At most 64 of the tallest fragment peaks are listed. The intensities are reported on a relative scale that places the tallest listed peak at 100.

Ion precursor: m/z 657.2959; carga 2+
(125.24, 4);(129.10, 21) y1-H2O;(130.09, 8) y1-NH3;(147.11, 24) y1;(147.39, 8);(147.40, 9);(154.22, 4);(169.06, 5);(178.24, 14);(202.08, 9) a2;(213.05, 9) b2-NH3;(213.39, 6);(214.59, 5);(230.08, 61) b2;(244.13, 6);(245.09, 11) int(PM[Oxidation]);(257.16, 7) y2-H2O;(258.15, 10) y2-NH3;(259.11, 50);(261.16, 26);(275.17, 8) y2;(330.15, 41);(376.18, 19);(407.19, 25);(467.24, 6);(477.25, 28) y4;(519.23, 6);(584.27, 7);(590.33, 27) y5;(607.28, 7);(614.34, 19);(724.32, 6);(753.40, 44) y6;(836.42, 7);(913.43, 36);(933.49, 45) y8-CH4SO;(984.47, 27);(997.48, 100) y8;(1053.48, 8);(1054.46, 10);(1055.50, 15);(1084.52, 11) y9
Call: NDSPM[Oxidation]YLAMQK (confident, 99%)
Chemical formula: C55H88N14O19S2
Error: -1.5 ppm
Source protein: RNA helicase (LOC113500580, A0A7E5W9R2)
Residues: 524-534
Species: Trichoplusia ni

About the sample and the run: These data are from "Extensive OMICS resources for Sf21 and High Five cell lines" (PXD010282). The study covers Spodoptera frugiperda and Trichoplusia ni. Sample conditions: strain: High Five; material: cells; extract: tryptic peptides, high pH reversed-phase prefractionated; method: MaxQuant Andromeda peak list, HCD FTMS. Enzyme: trypsin. Where isotope peaks gave a fragment's charge, it was converted to its singly charged m/z.